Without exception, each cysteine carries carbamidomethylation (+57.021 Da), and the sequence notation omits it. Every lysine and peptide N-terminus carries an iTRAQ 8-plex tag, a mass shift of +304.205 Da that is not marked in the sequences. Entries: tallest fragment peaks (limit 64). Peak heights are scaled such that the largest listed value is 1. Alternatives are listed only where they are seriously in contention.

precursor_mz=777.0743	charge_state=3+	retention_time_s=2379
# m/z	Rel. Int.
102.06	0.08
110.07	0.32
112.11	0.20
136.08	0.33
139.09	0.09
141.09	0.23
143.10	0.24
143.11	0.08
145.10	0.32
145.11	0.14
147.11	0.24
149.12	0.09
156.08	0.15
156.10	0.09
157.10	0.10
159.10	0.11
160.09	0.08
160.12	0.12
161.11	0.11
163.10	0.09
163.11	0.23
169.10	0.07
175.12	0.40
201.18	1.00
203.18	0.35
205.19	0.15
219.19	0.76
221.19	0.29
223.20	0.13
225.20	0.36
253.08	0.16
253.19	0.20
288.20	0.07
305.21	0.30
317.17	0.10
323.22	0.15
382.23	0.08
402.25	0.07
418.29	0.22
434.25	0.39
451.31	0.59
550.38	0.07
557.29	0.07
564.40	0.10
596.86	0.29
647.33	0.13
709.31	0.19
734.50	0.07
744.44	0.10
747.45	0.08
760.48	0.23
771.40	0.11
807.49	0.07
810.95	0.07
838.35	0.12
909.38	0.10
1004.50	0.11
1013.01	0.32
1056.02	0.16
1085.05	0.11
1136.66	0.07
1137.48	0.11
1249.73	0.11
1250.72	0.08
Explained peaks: y1 = 175.12 | y2 = 288.20 | y3 = 402.25 | y5 = 647.33 | y7++ = 596.86 | y11++ = 810.95 | b1 = 434.25 | b3 = 709.31 | b4 = 838.35 | b5 = 909.38 | b7 = 1137.48 | b12-NH3++ = 1013.01 | precursor-NH3+++ = 771.40 | imm E = 102.06
Shortlist:
- ECDEAIDKLNMNIR 99%
Share of listed intensity explained: 20% | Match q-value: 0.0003 | Source protein: Talin-1 (C7M84_017128, A0A423SL60) | Location: 1377-1390 | Taxon: Penaeus vannamei | Neutral mass: 2328.201 Da | Stretches of unproven order: C2-D3, I6-D7, K8-L9, N10-M11

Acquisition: The biological material was derived from Penaeus vannamei. The sample: material: hepatopancreas; treatment: white spot syndrome virus infection; time: 12 h post infection. The sample was digested using trypsin. The peptides were measured on Q Exactive HF.